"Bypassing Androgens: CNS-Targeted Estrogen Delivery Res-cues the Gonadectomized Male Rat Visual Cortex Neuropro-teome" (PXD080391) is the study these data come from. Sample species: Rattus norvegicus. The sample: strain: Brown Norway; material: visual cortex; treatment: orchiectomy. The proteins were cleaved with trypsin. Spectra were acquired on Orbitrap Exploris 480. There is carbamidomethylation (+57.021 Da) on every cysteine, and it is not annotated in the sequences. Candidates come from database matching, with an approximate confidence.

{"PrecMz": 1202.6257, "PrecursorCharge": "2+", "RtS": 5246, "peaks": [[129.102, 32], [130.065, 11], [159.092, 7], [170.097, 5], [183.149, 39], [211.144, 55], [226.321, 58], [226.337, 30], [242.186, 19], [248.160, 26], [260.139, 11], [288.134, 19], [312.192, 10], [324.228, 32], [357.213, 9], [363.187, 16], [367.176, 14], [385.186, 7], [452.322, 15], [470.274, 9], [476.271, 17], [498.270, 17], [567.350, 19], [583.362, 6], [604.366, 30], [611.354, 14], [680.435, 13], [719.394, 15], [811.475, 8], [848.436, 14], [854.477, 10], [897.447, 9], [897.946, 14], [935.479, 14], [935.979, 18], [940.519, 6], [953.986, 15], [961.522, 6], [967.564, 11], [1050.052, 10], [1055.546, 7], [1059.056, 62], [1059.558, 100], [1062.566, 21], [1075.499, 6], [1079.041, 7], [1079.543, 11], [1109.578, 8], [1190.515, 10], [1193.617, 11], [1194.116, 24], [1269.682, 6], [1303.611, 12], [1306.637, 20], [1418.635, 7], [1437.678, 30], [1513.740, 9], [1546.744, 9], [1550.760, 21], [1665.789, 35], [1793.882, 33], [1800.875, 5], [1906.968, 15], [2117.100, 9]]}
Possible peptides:
1. WTPIIKDIMEDTIEDKLDTK	fairly high, 90%
Modified residues: none; Share of listed intensity explained: 82%; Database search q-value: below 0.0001; Precursor neutral mass: 2403.237 Da; Order not shown by the fragments: E10-D11, T19-K20
Assignments: {"y2": 248.160, "y3": 363.187, "y4": 476.271, "y5": 604.366, "y6": 719.394, "y7": 848.436, "y8": 961.522, "y9": 1062.566, "y11": 1306.637, "y12": 1437.678, "y13": 1550.760, "y14": 1665.789, "y15": 1793.882, "y15(2+)": 897.447, "y16": 1906.968, "y16(2+)": 953.986, "y18": 2117.100, "y18(2+)": 1059.056, "y19(2+)": 1109.578, "b2": 288.134, "b3": 385.186, "b4": 498.270, "b5": 611.354, "b7": 854.477, "b8": 967.564, "b15": 1800.875, "b18(2+)": 1079.041, "y1-H2O": 129.102, "y18-H2O(2+)": 1050.052, "b3-H2O": 367.176, "a2": 260.139, "a4": 470.274, "a5": 583.362, "precursor-H2O(2+)": 1193.617, "precursor-NH3(2+)": 1194.116, "int PI-CO": 183.149, "int PI": 211.144, "int IK": 242.186, "int TPI": 312.192, "int PII": 324.228, "int IKD": 357.213, "int PIIK": 452.322, "int PIIKD": 567.350, "int PIIKDI": 680.435, "imm W": 159.092, "y15(2+) iso1": 897.946, "y18(2+) iso1": 1059.558, "b18(2+) iso1": 1079.543}